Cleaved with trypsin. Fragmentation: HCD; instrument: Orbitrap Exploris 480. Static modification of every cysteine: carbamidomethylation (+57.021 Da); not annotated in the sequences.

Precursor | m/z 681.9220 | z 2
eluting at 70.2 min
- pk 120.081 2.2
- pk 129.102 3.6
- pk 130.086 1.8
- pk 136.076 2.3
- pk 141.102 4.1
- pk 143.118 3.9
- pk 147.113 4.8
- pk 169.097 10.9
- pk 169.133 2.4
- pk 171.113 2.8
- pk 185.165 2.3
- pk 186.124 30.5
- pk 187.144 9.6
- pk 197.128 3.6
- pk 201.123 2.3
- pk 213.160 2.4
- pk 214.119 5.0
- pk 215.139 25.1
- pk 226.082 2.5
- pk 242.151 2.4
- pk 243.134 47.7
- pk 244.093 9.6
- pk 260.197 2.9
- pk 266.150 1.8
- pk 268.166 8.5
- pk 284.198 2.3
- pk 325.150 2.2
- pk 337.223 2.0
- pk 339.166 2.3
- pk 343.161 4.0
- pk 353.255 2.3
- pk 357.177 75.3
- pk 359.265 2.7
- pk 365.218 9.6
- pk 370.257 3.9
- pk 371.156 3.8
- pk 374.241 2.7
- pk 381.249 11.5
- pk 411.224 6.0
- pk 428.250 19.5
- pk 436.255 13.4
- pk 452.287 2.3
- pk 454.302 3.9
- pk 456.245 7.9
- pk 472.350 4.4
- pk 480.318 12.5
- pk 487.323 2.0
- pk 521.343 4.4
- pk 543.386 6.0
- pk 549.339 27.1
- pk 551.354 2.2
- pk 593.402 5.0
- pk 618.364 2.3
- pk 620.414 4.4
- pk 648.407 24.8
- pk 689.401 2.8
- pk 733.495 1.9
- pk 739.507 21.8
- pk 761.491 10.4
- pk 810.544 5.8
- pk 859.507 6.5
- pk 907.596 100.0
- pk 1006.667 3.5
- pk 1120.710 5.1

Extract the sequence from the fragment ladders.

Precursor m/z 681.9220 at 2+ works out to 1361.829 Da neutral mass.

The y series is read from the C-terminus and starts from water plus a proton (19.018):
y1 147.113: +128.095 = K
y2 260.197: +113.084 = L/I
y3 359.265: +99.068 = V
y4 472.350: +113.085 = L/I
y5 543.386: +71.036 = A
y7 739.507: +196.121 = a mass that would fit P + V
y8 810.544: +71.037 = A
y9 907.596: +97.052 = P
y10 1006.667: +99.071 = V
y11 1120.710: +114.043 = N
Whole peptide (MH+) minus the last y ion: 242.13 = a mass that would fit E + L/I, or K + N

b series, reading in from the N-terminus, initial value a proton (1.007):
b2 243.134: +242.127 = a mass that would fit E + L/I, or K + N
b3 357.177: +114.043 = N
b4 456.245: +99.068 = V

What the steps support is [gap 242.127]NVPA[gap 196.121]ALVLK; they leave the rest open. Any L could be I.

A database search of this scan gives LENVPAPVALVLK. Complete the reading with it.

LE weighs 242.127, for the gap of 242.127.
PV weighs 196.121, for the gap of 196.121.
The whole peptide comes to 1361.828 Da, against 1361.829 measured.

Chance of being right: 99%
Fragment matches: [(907.60, "y9"), (357.18, "b3"), (243.13, "b2"), (186.12, "internal NV-CO"), (549.34, "internal PAPVAL"), (215.14, "a2"), (739.51, "y7"), (428.25, "a4"), (436.26, "internal PAPVA"), (480.32, "internal PVALV"), (381.25, "internal PVAL"), (169.10, "internal PA"), (244.09, "internal EN"), (365.22, "internal VPAP"), (268.17, "internal VPA"), (456.25, "b4"), (543.39, "y5"), (810.54, "y8"), (1120.71, "y11"), (214.12, "internal NV"), (593.40, "internal PVALVL"), (147.11, "y1"), (472.35, "y4"), (141.10, "internal PA-CO"), (343.16, "internal ENV"), (454.30, "y9²⁺"), (370.26, "y7²⁺"), (143.12, "internal VA-CO"), (129.10, "y1-H2O"), (197.13, "internal VP"), (1006.67, "y10"), (260.20, "y2"), (171.11, "internal VA"), (359.27, "y3"), (226.08, "internal EN-H2O"), (169.13, "internal VP-CO"), (213.16, "internal LV"), (339.17, "b3-H2O"), (185.17, "internal LV-CO"), (284.20, "internal VAL"), (325.15, "internal ENV-H2O"), (130.09, "y1-NH3"), (266.15, "internal PAP")]